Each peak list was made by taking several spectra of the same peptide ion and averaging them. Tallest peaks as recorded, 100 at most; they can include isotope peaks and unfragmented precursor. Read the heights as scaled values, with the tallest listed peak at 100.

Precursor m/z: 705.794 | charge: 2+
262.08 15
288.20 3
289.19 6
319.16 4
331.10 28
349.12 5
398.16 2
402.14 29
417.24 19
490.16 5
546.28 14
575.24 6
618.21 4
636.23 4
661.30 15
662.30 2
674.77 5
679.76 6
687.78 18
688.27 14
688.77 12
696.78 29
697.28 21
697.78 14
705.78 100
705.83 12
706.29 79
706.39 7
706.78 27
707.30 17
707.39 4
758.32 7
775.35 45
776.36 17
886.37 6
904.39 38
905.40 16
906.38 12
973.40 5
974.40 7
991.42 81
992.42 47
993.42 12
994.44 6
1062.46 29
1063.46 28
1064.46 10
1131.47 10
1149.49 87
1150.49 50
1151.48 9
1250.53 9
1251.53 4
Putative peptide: C[Carbamidomethyl]TSASENDEELR
Estimated probability: 0.99
Calculated monoisotopic mass: 1409.5729 Da
Bonds covered: 10 of 11
Order not shown by the fragments: L11-R12
Matched peaks: {"288.20": "y2", "417.24": "y3", "546.28": "y4", "661.30": "y5", "775.35": "y6", "904.39": "y7", "991.42": "y8", "1062.46": "y9", "1149.49": "y10", "575.24": "y10^2", "1250.53": "y11", "262.08": "b2", "349.12": "b3", "636.23": "b6", "758.32": "y6-NH3", "886.37": "y7-H2O", "973.40": "y8-H2O", "974.40": "y8-NH3", "1131.47": "y10-H2O", "331.10": "b3-H2O", "402.14": "b4-H2O", "618.21": "b6-H2O", "696.78": "parent-H2O^2", "705.78": "parent^2", "662.30": "y5 M+1", "697.28": "parent-H2O^2 M+1", "697.78": "parent-H2O^2 M+2", "706.29": "parent^2 M+1", "706.78": "parent^2 M+2", "776.36": "y6 M+1", "905.40": "y7 M+1", "906.38": "y7 M+2", "992.42": "y8 M+1", "993.42": "y8 M+2", "994.44": "y8 M+3", "1063.46": "y9 M+1", "1064.46": "y9 M+2", "1150.49": "y10 M+1", "1151.48": "y10 M+2", "1251.53": "y11 M+1"}

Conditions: Source organism: Zea mays. Fragmentation was done with CID.